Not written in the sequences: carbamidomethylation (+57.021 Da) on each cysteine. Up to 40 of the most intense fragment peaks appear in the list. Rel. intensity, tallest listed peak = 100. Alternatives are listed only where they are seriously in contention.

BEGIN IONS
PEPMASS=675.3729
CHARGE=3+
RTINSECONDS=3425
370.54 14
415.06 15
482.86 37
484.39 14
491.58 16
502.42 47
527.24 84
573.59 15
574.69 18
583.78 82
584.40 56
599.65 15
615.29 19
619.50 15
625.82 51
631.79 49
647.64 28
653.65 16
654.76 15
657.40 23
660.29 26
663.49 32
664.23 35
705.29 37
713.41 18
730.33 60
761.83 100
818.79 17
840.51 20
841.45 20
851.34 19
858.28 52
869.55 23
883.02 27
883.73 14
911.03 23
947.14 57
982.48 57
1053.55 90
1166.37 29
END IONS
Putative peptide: QLGIENITIAIQDLNQQL, probability 0.90
Modified residues: none
Formula: C88H150N24O30
Calculated monoisotopic mass: 2023.0950 Da
Matched intensity: 63%
Cleavages seen: 10 of 17
From protein: Iron-containing alcohol dehydrogenase (FXB42_01820, A0A5D0WWM4)
Protein's organism: Acetobacterium wieringae
Precursor neutral mass: 2023.097 Da
Peptide ends: one end was not made by the enzyme
Order taken from the database: Q1-T8
Fragment matches: y4 (502.42); y5 (615.29); y6 (730.33); y7 (858.28); b8 (869.55); b9 (982.48); b9 2+ (491.58); b10 (1053.55); b10 2+ (527.24); b11 2+ (583.78); b12 2+ (647.64); b13 2+ (705.29); b14 2+ (761.83); b15 2+ (818.79); b16 2+ (883.02); b17 2+ (947.14); y7-H2O (840.51); b8-H2O (851.34); b9-H2O 2+ (482.86)

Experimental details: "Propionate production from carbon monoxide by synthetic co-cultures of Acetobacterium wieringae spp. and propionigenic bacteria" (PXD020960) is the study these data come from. Organisms in this study: Acetobacterium wieringae and Anaerotignum neopropionicum DSM 3847. Sample details: strain: Acetobacterium wieringae strain JM + Anaerotignum neopropionicum DSM 3847; material: cell pellet; treatment: carbon monoxide with 20 mM acetate; medium: basal medium with 1 mM formate, 0.1 g/L yeast extract, 20 mM acetate, CO/N2/CO2 (50:30:20) headspace; time: day 4; extract: SDS lysate, in-gel trypsin digest; fraction: gel slice 2. The peptides result from digestion with trypsin. MS2 spectra: CID, acquired on LTQ Orbitrap. Fragment masses are of low resolution, good to about 0.5 m/z.